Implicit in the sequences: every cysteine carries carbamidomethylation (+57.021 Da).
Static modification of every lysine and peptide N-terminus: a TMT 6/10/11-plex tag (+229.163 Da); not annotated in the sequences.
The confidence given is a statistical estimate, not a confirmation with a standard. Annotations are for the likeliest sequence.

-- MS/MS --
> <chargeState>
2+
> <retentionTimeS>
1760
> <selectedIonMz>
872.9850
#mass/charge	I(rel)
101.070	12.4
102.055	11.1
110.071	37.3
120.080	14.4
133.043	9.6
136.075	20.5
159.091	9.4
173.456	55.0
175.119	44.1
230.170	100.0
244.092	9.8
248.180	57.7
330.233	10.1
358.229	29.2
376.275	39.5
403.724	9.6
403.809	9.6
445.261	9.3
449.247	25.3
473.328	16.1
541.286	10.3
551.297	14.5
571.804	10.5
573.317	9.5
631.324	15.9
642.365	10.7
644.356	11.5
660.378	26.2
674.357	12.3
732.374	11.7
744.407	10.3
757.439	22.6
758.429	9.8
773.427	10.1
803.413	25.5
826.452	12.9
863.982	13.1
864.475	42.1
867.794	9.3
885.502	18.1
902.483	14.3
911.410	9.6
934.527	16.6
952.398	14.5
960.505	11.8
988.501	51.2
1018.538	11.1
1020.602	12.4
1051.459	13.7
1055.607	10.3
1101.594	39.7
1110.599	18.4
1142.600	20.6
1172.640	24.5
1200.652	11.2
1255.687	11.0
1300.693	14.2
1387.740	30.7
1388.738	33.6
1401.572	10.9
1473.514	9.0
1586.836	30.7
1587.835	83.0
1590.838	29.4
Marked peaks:
175.119	y1 +R
1101.594	y9
1172.640	y10 +A
1300.693	y11 +Q
1387.740	y12 +S
358.229	b1 +Q
445.261	b2 +S
573.317	b3 +Q
644.356	b4 +A
757.439	b5 +L
885.502	b6 +Q
1142.600	b8 +QE
1255.687	b9 +L
330.233	a1
863.982	parent-18^2
864.475	parent-17^2
101.070	Q immonium
102.055	E immonium
230.170	tag ion
1388.738	y12 M+1
Assignment: QSQALQQELAMLR (prob. 99%)
Modified residues: only the fixed ones | Monoisotopic mass: 1743.9504 Da | Precursor mass error: +2.9 ppm | Share of listed intensity explained: 37% | Cleavages seen: 9 of 12 | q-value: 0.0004 | Source protein: Serine/threonine-protein kinase MRCK gamma (CDC42BPG, Q6DT37) | Position in protein: 783-795 | Taxon: Homo sapiens

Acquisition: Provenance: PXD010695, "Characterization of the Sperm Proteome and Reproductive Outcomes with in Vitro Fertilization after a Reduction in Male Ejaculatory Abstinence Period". Organism: Homo sapiens. Experimental condition: material: sperm from semen; clinical group: normal. Proteolysis: trypsin. Mass spectrometer: Orbitrap Fusion. Fragmentation method: HCD.